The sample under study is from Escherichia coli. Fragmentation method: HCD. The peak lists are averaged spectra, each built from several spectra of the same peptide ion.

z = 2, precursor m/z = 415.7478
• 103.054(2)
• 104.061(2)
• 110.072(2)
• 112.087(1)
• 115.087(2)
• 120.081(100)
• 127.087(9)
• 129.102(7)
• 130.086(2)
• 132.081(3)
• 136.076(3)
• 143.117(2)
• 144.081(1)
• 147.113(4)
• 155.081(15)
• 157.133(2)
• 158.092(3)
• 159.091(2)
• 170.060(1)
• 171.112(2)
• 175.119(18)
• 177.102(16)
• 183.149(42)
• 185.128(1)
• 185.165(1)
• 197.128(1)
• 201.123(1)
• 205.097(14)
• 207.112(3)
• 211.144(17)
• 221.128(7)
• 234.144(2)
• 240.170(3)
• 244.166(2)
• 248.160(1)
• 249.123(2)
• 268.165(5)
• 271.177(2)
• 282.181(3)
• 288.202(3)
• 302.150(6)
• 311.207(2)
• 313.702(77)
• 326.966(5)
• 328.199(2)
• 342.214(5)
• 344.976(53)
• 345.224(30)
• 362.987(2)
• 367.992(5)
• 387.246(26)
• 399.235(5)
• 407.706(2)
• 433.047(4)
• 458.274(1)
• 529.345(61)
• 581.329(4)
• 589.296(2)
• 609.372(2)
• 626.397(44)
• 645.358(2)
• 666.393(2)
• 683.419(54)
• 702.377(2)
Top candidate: FGPLAGLR
Confidence: high, 99%
Elemental formula: C39H63N11O9
Share of listed intensity explained: 77%
Cleavages seen: 6 of 7
Protein: L-carnitine CoA-transferase (caiB, P31572)
Protein positions: 9-16
Protein's organism: Escherichia coli
Order taken from the database: L4-A5
Ion assignments:
• 103.054(2) [?]
• 104.061(2) [?]
• 110.072(2) [?]
• 112.087(1) [imm R-NH3]
• 115.087(2) [?]
• 120.081(100) [imm F]
• 127.087(9) [internal GP-CO]
• 129.102(7) [?]
• 130.086(2) [?]
• 132.081(3) [?]
• 136.076(3) [?]
• 143.117(2) [internal GL-CO]
• 144.081(1) [?]
• 147.113(4) [?]
• 155.081(15) [internal GP]
• 157.133(2) [internal LA-CO]
• 158.092(3) [y(1)-NH3]
• 159.091(2) [?]
• 170.060(1) [?]
• 171.112(2) [internal GL]
• 175.119(18) [y(1)]
• 177.102(16) [a(2)]
• 183.149(42) [internal PL-CO]
• 185.128(1) [internal LA]
• 185.165(1) [?]
• 197.128(1) [?]
• 201.123(1) [?]
• 205.097(14) [b(2)]
• 207.112(3) [?]
• 211.144(17) [internal PL]
• 221.128(7) [?]
• 234.144(2) [?]
• 240.170(3) [?]
• 244.166(2) [?]
• 248.160(1) [?]
• 249.123(2) [?]
• 268.165(5) [internal GPL]
• 271.177(2) [y(2)-NH3]
• 282.181(3) [internal PLA]
• 288.202(3) [y(2)]
• 302.150(6) [b(3)]
• 311.207(2) [?]
• 313.702(77) [y(6) 2+]
• 326.966(5) [?]
• 328.199(2) [y(3)-NH3]
• 342.214(5) [y(7) 2+]
• 344.976(53) [?]
• 345.224(30) [y(3)]
• 362.987(2) [?]
• 367.992(5) [?]
• 387.246(26) [?]
• 399.235(5) [y(4)-NH3]
• 407.706(2) [?]
• 433.047(4) [?]
• 458.274(1) [?]
• 529.345(61) [y(5)]
• 581.329(4) [?]
• 589.296(2) [?]
• 609.372(2) [y(6)-NH3]
• 626.397(44) [y(6)]
• 645.358(2) [?]
• 666.393(2) [y(7)-NH3]
• 683.419(54) [y(7)]
• 702.377(2) [?]